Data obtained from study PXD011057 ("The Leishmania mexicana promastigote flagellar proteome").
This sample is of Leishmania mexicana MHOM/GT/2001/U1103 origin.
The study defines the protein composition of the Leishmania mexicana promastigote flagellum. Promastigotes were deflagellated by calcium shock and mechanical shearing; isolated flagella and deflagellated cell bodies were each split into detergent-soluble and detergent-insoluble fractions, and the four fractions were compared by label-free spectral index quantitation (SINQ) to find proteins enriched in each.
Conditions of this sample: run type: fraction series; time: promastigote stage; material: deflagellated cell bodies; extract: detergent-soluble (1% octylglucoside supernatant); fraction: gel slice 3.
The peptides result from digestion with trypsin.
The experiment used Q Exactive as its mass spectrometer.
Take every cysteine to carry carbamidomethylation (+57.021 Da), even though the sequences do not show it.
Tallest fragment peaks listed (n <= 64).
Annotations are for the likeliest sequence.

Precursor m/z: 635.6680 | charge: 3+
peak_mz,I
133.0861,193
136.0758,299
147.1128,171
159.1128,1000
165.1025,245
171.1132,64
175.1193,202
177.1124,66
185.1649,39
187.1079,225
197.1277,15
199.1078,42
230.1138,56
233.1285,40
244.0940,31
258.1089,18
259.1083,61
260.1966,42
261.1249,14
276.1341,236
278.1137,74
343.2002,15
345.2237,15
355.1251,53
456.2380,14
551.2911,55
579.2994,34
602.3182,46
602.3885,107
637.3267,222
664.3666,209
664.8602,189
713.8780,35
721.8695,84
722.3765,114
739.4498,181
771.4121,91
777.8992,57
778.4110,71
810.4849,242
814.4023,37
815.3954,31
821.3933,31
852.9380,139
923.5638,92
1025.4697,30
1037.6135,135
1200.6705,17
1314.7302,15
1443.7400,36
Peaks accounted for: 147.1128 = y1, 260.1966 = y2, 602.3885 = y5, 739.4498 = y6, 810.4849 = y7, 923.5638 = y8, 1037.6135 = y9, 1200.6705 = y10, 1314.7302 = y11, 1443.7400 = y12, 722.3765 = y12++, 187.1079 = b2, 713.8780 = y12-NH3++, 777.8992 = y13-NH3++, 814.4023 = b14-H2O++, 159.1128 = a2, 230.1138 = int(TQ), 244.0940 = int(EN), 258.1089 = int(QE), 276.1341 = int(FQ), 278.1137 = int(NY), 343.2002 = int(TQL), 136.0758 = imm(Y)
Plausible peptides:
#1 SVFQENYNLAHTQLLK: very high, 99%
Elemental formula: C86H133N23O26 | Monoisotopic mass: 1903.9792 Da | Error: +1.6 ppm | Intensity explained: 58% | Cleavages seen: 11 of 15 | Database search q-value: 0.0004 | Source protein: NAD-specific glutamate dehydrogenase (LMXM_15_1010, E9AQA0) | Species: Leishmania mexicana